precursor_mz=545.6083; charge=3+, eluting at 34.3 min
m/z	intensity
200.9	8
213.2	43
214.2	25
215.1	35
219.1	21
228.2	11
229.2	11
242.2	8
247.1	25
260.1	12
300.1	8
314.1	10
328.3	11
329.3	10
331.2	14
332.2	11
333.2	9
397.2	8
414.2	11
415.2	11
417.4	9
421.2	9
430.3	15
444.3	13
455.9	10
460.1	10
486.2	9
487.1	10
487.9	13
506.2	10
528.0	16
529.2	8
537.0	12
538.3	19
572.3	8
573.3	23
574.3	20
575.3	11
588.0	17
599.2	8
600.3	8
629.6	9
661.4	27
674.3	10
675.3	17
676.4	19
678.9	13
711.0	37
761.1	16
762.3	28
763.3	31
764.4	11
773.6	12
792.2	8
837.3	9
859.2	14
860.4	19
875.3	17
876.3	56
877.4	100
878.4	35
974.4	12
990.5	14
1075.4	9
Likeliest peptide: TIVFVTHDM(+15.99)DEAIK, probability 99%
Elemental formula: C72H115N17O24S
Matched intensity: 21%
Backbone bonds with an ion: 8 of 13
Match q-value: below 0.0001
Fragment ions:
260.1,y(2)
331.2,y(3)
460.1,y(4)
837.3,y(7)
974.4,y(8)
487.9,y(8)(2+)
1075.4,y(9)
538.3,y(9)(2+)
588.0,y(10)(2+)
711.0,y(12)(2+)
215.1,b(2)
242.2,y(2)-H2O
661.4,b(6) or y(11)(2+)

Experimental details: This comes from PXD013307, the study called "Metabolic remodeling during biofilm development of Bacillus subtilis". Biological source: Bacillus subtilis subsp. subtilis NCIB 3610 = ATCC 6051 = DSM 10. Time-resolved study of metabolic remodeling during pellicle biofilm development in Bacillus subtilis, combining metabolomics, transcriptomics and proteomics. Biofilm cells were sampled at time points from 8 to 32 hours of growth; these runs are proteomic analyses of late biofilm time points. Conditions of this sample: strain: NCIB 3610; material: pellicle biofilm cells; time: 32 h. The sample was digested using trypsin. Acquired with HCD fragmentation. Fragment tolerance: 0.5 m/z.